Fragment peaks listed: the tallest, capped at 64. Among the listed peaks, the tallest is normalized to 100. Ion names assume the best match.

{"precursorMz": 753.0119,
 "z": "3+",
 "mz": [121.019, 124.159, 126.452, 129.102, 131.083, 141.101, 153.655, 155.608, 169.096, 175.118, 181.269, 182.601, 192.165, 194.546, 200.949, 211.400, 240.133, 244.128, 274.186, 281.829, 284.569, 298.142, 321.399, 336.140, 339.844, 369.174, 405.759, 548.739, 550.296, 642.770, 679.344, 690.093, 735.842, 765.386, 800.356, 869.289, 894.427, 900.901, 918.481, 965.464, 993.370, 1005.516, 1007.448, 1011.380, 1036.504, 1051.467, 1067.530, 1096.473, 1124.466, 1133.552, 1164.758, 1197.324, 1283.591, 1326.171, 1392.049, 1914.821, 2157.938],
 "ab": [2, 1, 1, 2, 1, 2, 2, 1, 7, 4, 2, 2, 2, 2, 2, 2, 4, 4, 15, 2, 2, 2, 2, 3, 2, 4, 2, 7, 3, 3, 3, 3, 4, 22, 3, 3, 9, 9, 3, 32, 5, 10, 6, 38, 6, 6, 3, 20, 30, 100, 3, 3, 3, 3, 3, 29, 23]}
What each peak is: 175.118 = y1; 274.186 = y2; 550.296 = y4; 765.386 = y6; 894.427 = y7; 965.464 = y8; 1036.504 = y9; 1133.552 = y10; 735.842 = y13²⁺; 800.356 = y14²⁺; 1914.821 = y17; 1007.448 = y18²⁺; 2157.938 = y20; 244.128 = b3; 1011.380 = b10; 1124.466 = b11; 993.370 = b10-H2O; 129.102 = a2; 1096.473 = a11; 141.101 = int(PA-CO); 169.096 = int(PA); 240.133 = int(PAA); 369.174 = int(PAAE)
Best match: VGSVDAEEDSIPAAESQFEVR and a sodium ion in place of a proton (+21.982 Da), position not fixed by the fragments
Conf.: 0.90
Measured neutral mass: 2256.014 Da

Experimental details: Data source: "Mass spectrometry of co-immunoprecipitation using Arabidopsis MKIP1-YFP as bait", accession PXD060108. Sample species: Arabidopsis thaliana. Experimental condition: strain: Col-0; extract: anti-YFP co-immunoprecipitate. The protease used was trypsin. Instrument for these spectra: Q Exactive. Processing: isotope clusters collapsed and converted to charge 1; other peaks left as measured.